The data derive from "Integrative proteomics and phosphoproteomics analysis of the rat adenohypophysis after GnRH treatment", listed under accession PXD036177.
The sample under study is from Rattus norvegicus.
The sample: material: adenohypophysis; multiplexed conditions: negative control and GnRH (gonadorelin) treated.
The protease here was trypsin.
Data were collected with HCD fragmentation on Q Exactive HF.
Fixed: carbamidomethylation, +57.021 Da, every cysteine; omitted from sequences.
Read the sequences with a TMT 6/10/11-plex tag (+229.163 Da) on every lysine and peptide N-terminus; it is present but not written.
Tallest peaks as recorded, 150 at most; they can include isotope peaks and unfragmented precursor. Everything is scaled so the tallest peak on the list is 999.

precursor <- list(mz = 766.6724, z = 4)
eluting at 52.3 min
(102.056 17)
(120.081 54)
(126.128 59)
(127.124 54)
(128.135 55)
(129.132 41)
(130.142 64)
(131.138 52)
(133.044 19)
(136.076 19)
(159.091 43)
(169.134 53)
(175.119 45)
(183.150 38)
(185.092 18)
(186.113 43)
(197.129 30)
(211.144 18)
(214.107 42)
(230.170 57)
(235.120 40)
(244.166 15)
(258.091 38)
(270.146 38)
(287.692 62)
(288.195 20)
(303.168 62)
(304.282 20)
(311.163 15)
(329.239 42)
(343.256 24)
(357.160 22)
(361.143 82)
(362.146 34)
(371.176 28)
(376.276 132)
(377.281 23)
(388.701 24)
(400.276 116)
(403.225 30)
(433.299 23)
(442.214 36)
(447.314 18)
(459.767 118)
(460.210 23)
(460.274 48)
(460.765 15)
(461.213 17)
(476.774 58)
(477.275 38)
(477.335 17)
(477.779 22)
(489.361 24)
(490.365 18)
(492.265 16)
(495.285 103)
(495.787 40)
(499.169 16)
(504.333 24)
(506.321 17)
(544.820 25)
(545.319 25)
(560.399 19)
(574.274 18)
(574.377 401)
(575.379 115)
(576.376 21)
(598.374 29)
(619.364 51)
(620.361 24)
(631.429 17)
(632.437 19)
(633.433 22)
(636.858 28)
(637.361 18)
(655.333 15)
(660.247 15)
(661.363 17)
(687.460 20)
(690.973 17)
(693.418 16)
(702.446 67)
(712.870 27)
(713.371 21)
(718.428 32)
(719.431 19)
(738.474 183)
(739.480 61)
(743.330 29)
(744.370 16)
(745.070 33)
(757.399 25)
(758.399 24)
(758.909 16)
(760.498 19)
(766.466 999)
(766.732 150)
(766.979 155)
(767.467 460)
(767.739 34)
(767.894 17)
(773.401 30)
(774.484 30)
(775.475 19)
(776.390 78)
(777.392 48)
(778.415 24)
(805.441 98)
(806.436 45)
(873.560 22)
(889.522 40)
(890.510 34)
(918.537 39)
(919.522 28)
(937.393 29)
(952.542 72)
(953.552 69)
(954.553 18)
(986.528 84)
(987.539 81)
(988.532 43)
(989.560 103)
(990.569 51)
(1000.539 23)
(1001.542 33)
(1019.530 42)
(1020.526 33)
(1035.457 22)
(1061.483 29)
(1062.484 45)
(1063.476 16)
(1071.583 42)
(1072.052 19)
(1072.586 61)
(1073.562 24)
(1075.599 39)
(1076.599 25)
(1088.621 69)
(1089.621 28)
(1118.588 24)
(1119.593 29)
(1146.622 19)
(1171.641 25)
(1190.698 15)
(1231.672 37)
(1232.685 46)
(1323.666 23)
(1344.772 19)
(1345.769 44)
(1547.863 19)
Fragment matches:
| m/z | ion |
|---|---|
| 126.128 | reporter ion |
| 127.124 | reporter ion |
| 128.135 | reporter ion |
| 129.132 | reporter ion |
| 130.142 | reporter ion |
| 131.138 | reporter ion |
| 133.044 | C(cam) immonium |
| 136.076 | Y immonium |
| 159.091 | W immonium |
| 230.170 | intact tag |
| 287.692 | y3^2+ |
| 288.195 | y3^2+ isotope |
| 343.256 | b1 |
| 371.176 | int PCL |
| 376.276 | y1 |
| 377.281 | y1 isotope |
| 442.214 | int PCLA |
| 506.321 | b2 |
| 574.377 | y3 |
| 575.379 | y3 isotope |
| 687.460 | y4 |
| 774.484 | y5 |
| 805.441 | b5 |
| 889.522 | y6 |
| 918.537 | b6 |
| 989.560 | b7 |
| 990.569 | b7 isotope |
| 1073.562 | y18^2+ |
| 1075.599 | y7 |
| 1076.599 | y7 isotope |
| 1088.621 | b8 |
| 1089.621 | b8 isotope |
| 1146.622 | y8 |
| 1547.863 | b13 |
Best hit: LYQGNLAVTTLGSPCLAWDSLPTK
Probability: 99%
PTMs: only the fixed ones
Chemical formula: C133[13C]8H225N31[15N]2O40S
Precursor mass error: +2.9 ppm
Explained intensity: 25%
Bonds covered: 14 of 23
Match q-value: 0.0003
Source protein: Prothrombin (F2, P18292)
Taxon: Rattus norvegicus
Precursor neutral mass: 3062.660 Da
Residues whose order the peaks leave open: Q3-N5, T9-S13, P14-L16, P22-T23